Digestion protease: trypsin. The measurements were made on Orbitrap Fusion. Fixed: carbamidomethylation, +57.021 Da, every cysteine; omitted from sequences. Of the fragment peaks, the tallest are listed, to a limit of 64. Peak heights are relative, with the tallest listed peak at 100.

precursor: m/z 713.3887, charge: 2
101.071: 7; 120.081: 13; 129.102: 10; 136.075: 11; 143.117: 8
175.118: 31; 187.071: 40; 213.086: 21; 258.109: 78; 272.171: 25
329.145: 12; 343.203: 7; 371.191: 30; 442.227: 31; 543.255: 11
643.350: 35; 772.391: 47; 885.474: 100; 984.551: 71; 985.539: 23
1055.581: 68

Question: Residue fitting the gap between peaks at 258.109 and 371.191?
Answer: The match is leucine or isoleucine (L/I): gap 113.082, residue mass 113.084.

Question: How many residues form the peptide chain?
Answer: Peptide length = 14 residues.

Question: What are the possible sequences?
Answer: DAALAVLEAQTAPR
Est. probability: 0.99

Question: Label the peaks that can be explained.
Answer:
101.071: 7 immonium Q; 120.081: 13 n/a; 129.102: 10 n/a; 136.075: 11 n/a; 143.117: 8 n/a
175.118: 31 y1; 187.071: 40 b2; 213.086: 21 n/a; 258.109: 78 b3; 272.171: 25 y2
329.145: 12 int EAQ; 343.203: 7 n/a; 371.191: 30 b4; 442.227: 31 b5; 543.255: 11 n/a
643.350: 35 y6; 772.391: 47 y7; 885.474: 100 y8; 984.551: 71 y9; 985.539: 23 n/a
1055.581: 68 y10